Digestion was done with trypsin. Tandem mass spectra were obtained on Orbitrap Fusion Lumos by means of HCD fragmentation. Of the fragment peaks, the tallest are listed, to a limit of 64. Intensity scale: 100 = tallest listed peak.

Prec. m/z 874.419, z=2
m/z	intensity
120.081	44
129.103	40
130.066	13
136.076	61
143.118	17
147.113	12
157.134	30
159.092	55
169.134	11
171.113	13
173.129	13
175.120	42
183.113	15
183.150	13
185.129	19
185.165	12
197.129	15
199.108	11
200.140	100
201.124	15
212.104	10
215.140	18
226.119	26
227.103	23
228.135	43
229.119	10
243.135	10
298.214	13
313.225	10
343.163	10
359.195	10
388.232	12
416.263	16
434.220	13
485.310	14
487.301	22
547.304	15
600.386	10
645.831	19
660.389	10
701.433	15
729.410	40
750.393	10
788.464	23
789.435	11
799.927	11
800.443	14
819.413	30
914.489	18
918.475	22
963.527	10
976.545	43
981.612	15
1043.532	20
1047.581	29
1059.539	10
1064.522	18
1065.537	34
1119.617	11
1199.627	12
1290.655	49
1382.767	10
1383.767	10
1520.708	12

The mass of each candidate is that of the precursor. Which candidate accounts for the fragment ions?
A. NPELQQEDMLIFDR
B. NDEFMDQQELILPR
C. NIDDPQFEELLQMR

Final answer: C, NIDDPQFEELLQMR. Matched b and y ions stand at 2 for A, 1 for B and 12 for C.

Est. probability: 99%
Assignments: a2 = 200.140 | y10 = 1290.655 | immonium F = 120.081 | b2 = 228.135 | y1 = 175.120 | y8 = 1065.537 | y7 = 918.475 | y10++ = 645.831 | y4 = 547.304 | y3 = 434.220 | y12 = 1520.708 | y6 = 789.435 | y5 = 660.389 | b3 = 343.163